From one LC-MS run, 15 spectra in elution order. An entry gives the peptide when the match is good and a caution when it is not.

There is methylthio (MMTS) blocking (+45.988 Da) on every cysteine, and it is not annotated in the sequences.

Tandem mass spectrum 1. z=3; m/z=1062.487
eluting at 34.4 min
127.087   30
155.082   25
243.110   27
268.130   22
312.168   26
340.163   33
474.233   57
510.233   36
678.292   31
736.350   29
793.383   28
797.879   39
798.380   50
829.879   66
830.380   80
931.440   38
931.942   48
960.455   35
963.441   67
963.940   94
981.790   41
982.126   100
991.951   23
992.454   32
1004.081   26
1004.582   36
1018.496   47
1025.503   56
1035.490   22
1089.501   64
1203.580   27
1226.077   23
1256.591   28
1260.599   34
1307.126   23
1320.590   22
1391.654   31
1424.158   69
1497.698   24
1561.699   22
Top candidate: GGAGPP(ox)GPEGGKGPAGPP(ox)GPP(ox)GASGSP(ox)GLQGM(ox)P(ox)GER
Confidence: long shot, 35%
Ion assignments: 963.940 = y20²⁺ M+1, 830.380 = y17²⁺ M+1, 963.441 = y20²⁺, 829.879 = y17²⁺, 1089.501 = y10, 474.233 = y4, 1025.503 = y10-CH4SO, 798.380 = y17-CH4SO²⁺ M+1, 931.942 = y20-CH4SO²⁺ M+1, 797.879 = y17-CH4SO²⁺, 931.440 = y20-CH4SO²⁺, 510.233 = b7, 960.455 = b12-H2O, 1260.599 = b16, 340.163 = b5, 992.454 = y21²⁺ M+1, 678.292 = y6, 1256.591 = y13-CH4SO, 1203.580 = b15, 243.110 = b4, 312.168 = a5, 1497.698 = y16-CH4SO, 991.951 = y21²⁺, 1035.490 = b13, 1320.590 = y13, 268.130 = internal-GPP(ox), 1561.699 = y16

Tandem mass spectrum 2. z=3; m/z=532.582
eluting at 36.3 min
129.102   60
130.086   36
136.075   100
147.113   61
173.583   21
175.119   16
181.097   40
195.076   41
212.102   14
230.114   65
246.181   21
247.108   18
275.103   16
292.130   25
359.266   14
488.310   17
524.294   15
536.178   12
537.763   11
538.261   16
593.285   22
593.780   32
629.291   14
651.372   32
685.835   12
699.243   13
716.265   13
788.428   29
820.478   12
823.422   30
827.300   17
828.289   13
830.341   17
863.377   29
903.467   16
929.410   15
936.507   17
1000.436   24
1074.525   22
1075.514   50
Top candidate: TQYQGDN(deam)HYELVK
Confidence: likely, 65%
Runners-up: TQYQ(deam)GDNHYELVK - long shot, 30%
The doubt is over which residue is modified.
Protein: Predicted gene 5938 (Gm5938, A2AEN9)
Ion assignments (top candidate): 136.075 = imm(Y), 230.114 = b2, 147.113 = y1, 129.102 = y1-H2O, 1075.514 = y9, 130.086 = y1-NH3, 593.780 = y10-NH3²⁺, 651.372 = y5, 788.428 = y6, 292.130 = internal-QY, 593.285 = y10-H2O²⁺, 246.181 = y2, 488.310 = y4, 903.467 = y7, 538.261 = y9²⁺, 359.266 = y3, 212.102 = b2-H2O

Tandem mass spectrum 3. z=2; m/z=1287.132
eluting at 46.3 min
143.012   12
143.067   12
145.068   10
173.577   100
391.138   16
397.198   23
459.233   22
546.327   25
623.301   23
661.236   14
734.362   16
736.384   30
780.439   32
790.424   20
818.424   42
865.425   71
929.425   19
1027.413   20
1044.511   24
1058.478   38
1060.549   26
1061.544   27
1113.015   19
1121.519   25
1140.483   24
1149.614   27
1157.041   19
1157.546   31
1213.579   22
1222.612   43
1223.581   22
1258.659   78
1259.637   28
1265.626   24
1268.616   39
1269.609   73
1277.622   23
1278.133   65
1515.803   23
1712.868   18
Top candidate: TSNRPLMVIHHLDECPHSQALK selected as M+1
Confidence: very likely, 90%
PTMs: only the fixed ones | Theoretical neutral mass: 2571.2509 Da | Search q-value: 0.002 | Protein: Anterior gradient protein 2 homolog (Agr2, O88312)
Ion assignments: 1278.133 = p-NH3²⁺, 1058.478 = y9, 780.439 = y7, 1157.546 = b20²⁺ M+1, 1149.614 = b10, 546.327 = y5, 1121.519 = b19²⁺, 1277.622 = p-H2O²⁺, 1213.579 = b21²⁺, 459.233 = b4, 1113.015 = b19-NH3²⁺, 929.425 = y8, 1157.041 = b20²⁺

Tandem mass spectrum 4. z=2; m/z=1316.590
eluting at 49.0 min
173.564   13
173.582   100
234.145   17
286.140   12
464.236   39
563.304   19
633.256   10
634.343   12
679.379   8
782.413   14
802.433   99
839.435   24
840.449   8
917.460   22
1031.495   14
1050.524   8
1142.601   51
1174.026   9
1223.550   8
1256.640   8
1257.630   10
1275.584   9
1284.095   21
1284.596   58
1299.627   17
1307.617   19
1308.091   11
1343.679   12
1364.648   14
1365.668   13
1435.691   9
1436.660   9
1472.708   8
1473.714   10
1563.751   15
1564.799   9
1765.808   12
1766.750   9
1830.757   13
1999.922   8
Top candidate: GEVAEM(ox)FSYEESN(deam)PKDPAAVTESK
Confidence: very likely, 85%
Runners-up: GEVAEM(ox)FSYEESNPKDPAAVTESK selected as M+1 - long shot, 5%
The 1 Da shift has two readings: isotope or deamidation.
PTMs: oxidation on M6 and deamidation on N13 | Theoretical neutral mass: 2631.1534 Da | Protein: H13 protein (H13, Q861Q5)
Ion assignments (top candidate): 802.433 = y8, 1142.601 = y11, 464.236 = y4, 917.460 = y9, 563.304 = y5, 234.145 = y2, 1830.757 = b16, 634.343 = y6, 286.140 = b3, 1765.808 = y16, 1308.091 = p-NH3²⁺, 1473.714 = y14, 633.256 = b6, 1257.630 = y12, 1766.750 = b16-CH4SO, 1174.026 = y21²⁺, 1223.550 = y22²⁺, 1999.922 = y18

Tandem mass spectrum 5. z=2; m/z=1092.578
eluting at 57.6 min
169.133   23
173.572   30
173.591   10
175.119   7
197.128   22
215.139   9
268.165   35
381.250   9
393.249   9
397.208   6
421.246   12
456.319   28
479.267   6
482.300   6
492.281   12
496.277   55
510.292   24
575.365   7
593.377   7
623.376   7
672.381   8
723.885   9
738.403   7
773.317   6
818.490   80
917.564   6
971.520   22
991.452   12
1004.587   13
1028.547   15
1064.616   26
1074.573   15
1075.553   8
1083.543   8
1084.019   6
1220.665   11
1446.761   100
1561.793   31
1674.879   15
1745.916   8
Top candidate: ELPVALDPESESVPQHPVIK
Confidence: near certain, 99%
PTMs: none | Theoretical neutral mass: 2183.1474 Da | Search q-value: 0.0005 | Protein: Predicted gene 12887 (Gm12887, B1AVM1) | Specificity: one end was not made by the enzyme
Ion assignments: 1446.761 = y13, 818.490 = y7, 496.277 = internal-PVALD, 268.165 = internal-PVA, 1561.793 = y14, 456.319 = y4, 510.292 = b5, 169.133 = internal-PV-CO, 197.128 = internal-PV, 971.520 = y18²⁺, 1674.879 = y15, 1004.587 = y9, 492.281 = b5-H2O, 421.246 = b4-H2O, 1220.665 = y11, 381.250 = internal-LPVA, 723.885 = y13²⁺, 215.139 = a2, 672.381 = internal-PQHPVI, 1745.916 = y16, 623.376 = b6, 738.403 = b7, 593.377 = y5, 397.208 = internal-ALDP, 917.564 = y8, 482.300 = a5

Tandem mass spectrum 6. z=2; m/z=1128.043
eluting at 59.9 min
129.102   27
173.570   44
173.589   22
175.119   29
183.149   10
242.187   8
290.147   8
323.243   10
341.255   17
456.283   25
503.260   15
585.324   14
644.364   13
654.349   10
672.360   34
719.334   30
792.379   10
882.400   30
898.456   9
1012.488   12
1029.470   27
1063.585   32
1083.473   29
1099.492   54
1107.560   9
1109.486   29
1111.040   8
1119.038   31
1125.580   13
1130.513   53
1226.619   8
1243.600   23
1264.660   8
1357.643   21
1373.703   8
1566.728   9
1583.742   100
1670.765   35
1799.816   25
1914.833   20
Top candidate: KLVDESPENLTFYSENVDR
Confidence: near certain, 99%
PTMs: none | Theoretical neutral mass: 2254.0754 Da | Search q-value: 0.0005 | Protein: Odorant-binding protein 1a (Obp1a, Q9D3H2) | Specificity: one end was not made by the enzyme
Ion assignments: 1583.742 = y13, 1130.513 = y9, 1670.765 = y14, 672.360 = b6, 1119.038 = p-H2O²⁺, 882.400 = y7, 719.334 = y6, 175.119 = y1, 1029.470 = y8, 456.283 = b4, 1799.816 = y15, 1243.600 = y10, 1357.643 = y11, 1914.833 = y16, 341.255 = b3, 503.260 = y4, 585.324 = b5, 1125.580 = b10, 644.364 = a6, 1012.488 = b9, 323.243 = b3-H2O, 792.379 = y13²⁺, 654.349 = b6-H2O, 898.456 = b8, 1566.728 = y13-NH3, 1107.560 = b10-H2O, 1226.619 = b11, 1373.703 = b12, 242.187 = b2, 290.147 = y2

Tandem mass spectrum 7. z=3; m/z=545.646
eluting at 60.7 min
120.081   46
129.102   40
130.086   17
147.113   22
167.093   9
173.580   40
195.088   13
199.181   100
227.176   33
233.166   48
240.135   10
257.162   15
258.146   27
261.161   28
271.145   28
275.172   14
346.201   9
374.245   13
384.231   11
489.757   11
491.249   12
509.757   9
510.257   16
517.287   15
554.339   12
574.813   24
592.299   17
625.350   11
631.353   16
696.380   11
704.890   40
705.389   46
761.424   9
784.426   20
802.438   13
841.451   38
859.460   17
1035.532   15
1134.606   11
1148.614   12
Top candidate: not identified

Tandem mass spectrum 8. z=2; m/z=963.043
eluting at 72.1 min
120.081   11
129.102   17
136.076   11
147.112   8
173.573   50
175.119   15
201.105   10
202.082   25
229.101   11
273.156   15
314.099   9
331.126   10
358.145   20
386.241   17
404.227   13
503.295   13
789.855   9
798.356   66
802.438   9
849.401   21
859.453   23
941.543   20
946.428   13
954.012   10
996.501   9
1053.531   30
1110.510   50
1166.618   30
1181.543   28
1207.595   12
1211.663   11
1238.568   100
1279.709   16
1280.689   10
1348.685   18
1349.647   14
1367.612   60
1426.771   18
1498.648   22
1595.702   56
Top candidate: (carb)-TKLLFILGHGPLTSEQK
Confidence: toss-up, 40%
Runners-up: TK(carb)LLFILGHGPLTSEQK - long shot, 35%
The doubt is over which residue is modified.
Ion assignments (top candidate): 1053.531 = y10, 1166.618 = y11, 859.453 = y8, 1426.771 = y13, 386.241 = b3, 129.102 = y1-H2O, 1279.709 = y12, 273.156 = b2, 120.081 = imm(F), 802.438 = y7, 996.501 = y9, 147.112 = y1

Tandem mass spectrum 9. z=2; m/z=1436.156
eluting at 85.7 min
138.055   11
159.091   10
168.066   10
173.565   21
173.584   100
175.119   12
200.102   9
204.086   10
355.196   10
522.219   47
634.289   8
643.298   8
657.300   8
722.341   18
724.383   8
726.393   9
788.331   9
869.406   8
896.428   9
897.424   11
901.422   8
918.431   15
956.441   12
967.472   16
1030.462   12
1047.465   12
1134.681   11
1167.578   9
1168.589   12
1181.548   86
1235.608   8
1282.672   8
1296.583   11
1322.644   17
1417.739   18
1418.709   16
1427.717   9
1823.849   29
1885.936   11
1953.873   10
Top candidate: AQFTDAGNLEPETSLDPQSFSLPTCR selected as M+1
Confidence: very likely, 90%
PTMs: only the fixed ones | Theoretical neutral mass: 2869.2899 Da | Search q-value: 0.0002 | Protein: Centromere/kinetochore protein zw10 homolog (Zw10, O54692)
Ion assignments: 1181.548 = y10, 522.219 = y4, 1823.849 = y16, 722.341 = y6, 918.431 = b9, 956.441 = y8, 1030.462 = b10-NH3, 175.119 = y1, 1047.465 = b10, 1296.583 = y11, 200.102 = b2, 788.331 = b8-NH3, 634.289 = b6, 901.422 = b9-NH3, 869.406 = y7, 643.298 = internal-PETSLD

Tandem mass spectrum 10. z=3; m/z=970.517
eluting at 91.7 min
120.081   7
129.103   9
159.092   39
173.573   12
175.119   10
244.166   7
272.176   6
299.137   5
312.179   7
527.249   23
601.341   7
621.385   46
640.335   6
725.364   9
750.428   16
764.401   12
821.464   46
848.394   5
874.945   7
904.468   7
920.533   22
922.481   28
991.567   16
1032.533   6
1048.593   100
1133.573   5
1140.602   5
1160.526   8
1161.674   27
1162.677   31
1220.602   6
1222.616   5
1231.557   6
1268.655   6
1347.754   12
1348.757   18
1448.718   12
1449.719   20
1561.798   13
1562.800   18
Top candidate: KLMDLYGTPSNIDIWLGAVAEPLVHR selected as M+1
Confidence: near certain, 99%
PTMs: none | Theoretical neutral mass: 2907.5317 Da | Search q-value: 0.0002 | Protein: Lactoperoxidase (Lpo, Q5SW46)
Ion assignments: 1048.593 = y10, 821.464 = y7, 621.385 = y5, 159.092 = imm(W), 1162.677 = y11 M+1, 922.481 = b8, 1161.674 = y11, 527.249 = internal-PSNID, 920.533 = y8, 1449.719 = b13 M+1, 1348.757 = y12 M+1, 1562.800 = b14 M+1, 991.567 = y9, 750.428 = y6, 1561.798 = b14, 764.401 = b6, 1347.754 = y12, 1448.718 = b13, 175.119 = y1, 601.341 = b5, 904.468 = b8-H2O, 312.179 = y2, 1268.655 = y23²⁺, 640.335 = internal-PSNIDI, 1220.602 = b11, 299.137 = internal-PSN

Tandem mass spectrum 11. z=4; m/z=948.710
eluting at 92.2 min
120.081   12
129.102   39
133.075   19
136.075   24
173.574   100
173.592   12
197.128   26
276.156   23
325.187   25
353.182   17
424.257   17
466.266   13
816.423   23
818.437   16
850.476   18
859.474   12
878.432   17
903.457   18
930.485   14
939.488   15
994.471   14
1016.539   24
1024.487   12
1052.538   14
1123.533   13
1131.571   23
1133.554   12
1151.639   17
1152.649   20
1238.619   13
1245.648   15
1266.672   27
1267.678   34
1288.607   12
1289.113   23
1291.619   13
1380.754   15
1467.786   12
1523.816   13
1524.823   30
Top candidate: VPLNPFQANAYPHGFVDCSSIDKLDLSPWASVKE selected as M+1
Confidence: very likely, 90%
PTMs: only the fixed ones | Theoretical neutral mass: 3789.8171 Da | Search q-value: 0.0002 | Protein: Lactoperoxidase (Lpo, Q5SW46)
Ion assignments: 197.128 = b2, 325.187 = internal-PLN, 1016.539 = y9, 136.075 = imm(Y), 816.423 = y7, 1289.113 = y23²⁺ M+1, 276.156 = y2, 1131.571 = y10, 903.457 = y8, 424.257 = b4, 1052.538 = b10, 120.081 = imm(F), 1288.607 = y23²⁺

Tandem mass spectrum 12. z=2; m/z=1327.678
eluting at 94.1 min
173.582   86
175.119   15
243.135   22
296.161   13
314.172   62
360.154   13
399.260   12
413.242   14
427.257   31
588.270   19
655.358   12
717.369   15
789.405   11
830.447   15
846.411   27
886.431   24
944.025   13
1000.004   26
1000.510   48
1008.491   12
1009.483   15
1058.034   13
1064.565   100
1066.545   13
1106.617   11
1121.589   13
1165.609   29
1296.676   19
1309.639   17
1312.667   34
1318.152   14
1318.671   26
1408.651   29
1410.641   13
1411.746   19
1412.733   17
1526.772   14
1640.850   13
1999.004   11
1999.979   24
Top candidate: LEALIDPFDLDVFTPHLNSNLNR selected as M+1
Confidence: near certain, 99%
PTMs: none | Theoretical neutral mass: 2652.3548 Da | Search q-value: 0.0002
Ion assignments: 1064.565 = y9, 314.172 = b3, 1000.510 = y17²⁺ M+1, 1312.667 = y11, 427.257 = b4, 1165.609 = y10, 1318.671 = p-NH3²⁺, 1000.004 = y17²⁺, 243.135 = b2, 1411.746 = y12, 588.270 = internal-PFDLD, 830.447 = y7, 175.119 = y1, 717.369 = y6, 413.242 = internal-ALID, 1526.772 = y13, 360.154 = internal-DPF, 296.161 = b3-H2O, 399.260 = a4, 655.358 = b6, 1999.004 = y17

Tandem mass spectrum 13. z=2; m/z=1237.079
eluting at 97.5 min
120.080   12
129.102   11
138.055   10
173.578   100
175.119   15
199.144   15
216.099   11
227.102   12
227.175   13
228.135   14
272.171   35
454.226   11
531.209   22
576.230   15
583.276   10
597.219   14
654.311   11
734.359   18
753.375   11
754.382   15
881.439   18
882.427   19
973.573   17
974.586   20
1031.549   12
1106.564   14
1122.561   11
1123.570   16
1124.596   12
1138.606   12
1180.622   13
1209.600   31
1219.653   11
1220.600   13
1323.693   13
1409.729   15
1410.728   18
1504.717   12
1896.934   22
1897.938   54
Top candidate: ACGANLPENFSISQIFSQAMAAR selected as M+1
Confidence: very likely, 90%
PTMs: only the fixed ones | Theoretical neutral mass: 2471.1396 Da | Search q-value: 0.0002 | Protein: Bifunctional epoxide hydrolase 2 (Ephx2, P34914)
Ion assignments: 1897.938 = y17 M+1, 1209.600 = y11, 1896.934 = y17, 734.359 = y7, 1410.728 = y13 M+1, 881.439 = y8, 1123.570 = y10 M+1, 175.119 = y1, 576.230 = b6, 1409.729 = y13, 120.080 = imm(F), 1122.561 = y10

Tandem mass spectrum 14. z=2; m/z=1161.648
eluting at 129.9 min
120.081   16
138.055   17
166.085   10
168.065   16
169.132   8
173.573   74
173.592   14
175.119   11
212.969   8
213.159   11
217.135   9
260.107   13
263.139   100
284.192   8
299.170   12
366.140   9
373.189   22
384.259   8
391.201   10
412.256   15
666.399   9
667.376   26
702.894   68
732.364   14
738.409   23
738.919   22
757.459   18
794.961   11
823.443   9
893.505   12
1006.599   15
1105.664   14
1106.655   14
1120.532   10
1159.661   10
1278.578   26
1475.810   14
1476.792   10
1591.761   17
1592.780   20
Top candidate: ALGGIGPVDLLVNNAALVIMQPF
Confidence: very likely, 90%
PTMs: none | Theoretical neutral mass: 2321.2817 Da | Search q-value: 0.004 | Protein: Carbonyl reductase [NADPH] 2 (Cbr2, P08074) | Specificity: one end was not made by the enzyme
Ion assignments: 263.139 = y2, 373.189 = y3-H2O, 120.081 = imm(F), 412.256 = b5, 1006.599 = b11, 1475.810 = b16, 1105.664 = b12, 893.505 = b10, 299.170 = b4, 391.201 = y3, 166.085 = y1, 384.259 = a5

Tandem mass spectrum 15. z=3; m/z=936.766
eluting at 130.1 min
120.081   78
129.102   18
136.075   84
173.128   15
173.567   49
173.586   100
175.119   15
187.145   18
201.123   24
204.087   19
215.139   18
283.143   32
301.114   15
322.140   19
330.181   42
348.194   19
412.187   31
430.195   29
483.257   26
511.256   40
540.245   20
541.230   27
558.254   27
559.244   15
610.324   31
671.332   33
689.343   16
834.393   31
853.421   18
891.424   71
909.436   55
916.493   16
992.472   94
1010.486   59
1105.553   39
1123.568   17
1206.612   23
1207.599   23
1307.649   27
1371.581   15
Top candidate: unidentified

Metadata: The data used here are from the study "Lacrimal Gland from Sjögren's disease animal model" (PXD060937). The sample comes from Mus musculus. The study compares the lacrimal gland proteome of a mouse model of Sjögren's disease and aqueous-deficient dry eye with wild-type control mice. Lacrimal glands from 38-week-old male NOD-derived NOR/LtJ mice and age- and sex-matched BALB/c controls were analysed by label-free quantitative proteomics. Lacrimal glands lysed in 8 M urea buffer, sonicated; 200 µg protein digested with trypsin/Lys-C on S-Trap; nanoLC (C18, 120 min gradient) on Orbitrap Fusion, DDA top-20 HCD, label-free quantitation. Sample details: material: lacrimal gland; strain: BALB/c; health: healthy control; time: 38 weeks of age; extract: urea lysate, S-Trap tryptic digest. The digest was prepared with trypsin. For these measurements the instrument was Orbitrap Fusion ETD and fragmentation was done by HCD.